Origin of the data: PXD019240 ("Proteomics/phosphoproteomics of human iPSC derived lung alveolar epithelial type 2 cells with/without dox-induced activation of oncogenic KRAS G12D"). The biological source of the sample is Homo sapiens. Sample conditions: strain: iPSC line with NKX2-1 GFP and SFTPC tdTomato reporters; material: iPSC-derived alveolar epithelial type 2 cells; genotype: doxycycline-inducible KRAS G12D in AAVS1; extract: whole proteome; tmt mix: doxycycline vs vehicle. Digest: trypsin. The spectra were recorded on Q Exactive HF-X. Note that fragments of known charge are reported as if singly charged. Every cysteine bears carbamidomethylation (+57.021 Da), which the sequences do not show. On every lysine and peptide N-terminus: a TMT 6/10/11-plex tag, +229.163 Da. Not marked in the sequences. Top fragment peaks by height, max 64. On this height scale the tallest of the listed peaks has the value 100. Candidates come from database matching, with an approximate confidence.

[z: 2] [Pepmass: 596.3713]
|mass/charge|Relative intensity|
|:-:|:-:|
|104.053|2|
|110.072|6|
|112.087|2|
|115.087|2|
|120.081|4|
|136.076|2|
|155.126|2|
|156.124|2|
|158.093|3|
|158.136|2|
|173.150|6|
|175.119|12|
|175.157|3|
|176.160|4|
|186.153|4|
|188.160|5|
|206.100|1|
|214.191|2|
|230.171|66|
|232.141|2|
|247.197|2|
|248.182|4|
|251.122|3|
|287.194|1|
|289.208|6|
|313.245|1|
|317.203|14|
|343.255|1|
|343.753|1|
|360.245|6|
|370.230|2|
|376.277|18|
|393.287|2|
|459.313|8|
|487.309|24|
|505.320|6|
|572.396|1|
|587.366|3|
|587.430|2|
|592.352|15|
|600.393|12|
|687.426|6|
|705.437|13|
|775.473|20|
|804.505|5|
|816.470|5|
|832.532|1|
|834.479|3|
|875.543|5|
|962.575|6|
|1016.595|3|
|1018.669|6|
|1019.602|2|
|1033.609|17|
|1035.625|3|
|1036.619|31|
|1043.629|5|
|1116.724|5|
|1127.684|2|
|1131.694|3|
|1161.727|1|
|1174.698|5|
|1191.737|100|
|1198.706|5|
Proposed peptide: SAVLSEK
Estimated confidence: near certain
Modified residues: only the fixed ones | Molecular formula: C47[13C]8H96N10[15N]2O16 | Precursor error: +0.3 ppm | Cleavages seen: 6 of 6 | Taxon: Homo sapiens | Precursor neutral mass: 1190.728 Da | Stretches of unproven order: none
Peak assignments:
| m/z | ion |
|---|---|
| 230.171 | cleaved tag |
| 289.208 | a1 |
| 317.203 | b1 |
| 360.245 | a2 |
| 370.230 | b2-H2O |
| 376.277 | y1 |
| 459.313 | a3 |
| 487.309 | b3 |
| 505.320 | y2 |
| 572.396 | a4 |
| 587.366 | p-H2O^2 |
| 592.352 | y3 |
| 600.393 | b4 |
| 687.426 | b5 |
| 705.437 | y4 |
| 804.505 | y5 |
| 816.470 | b6 |
| 875.543 | y6 |
| 1191.737 | p |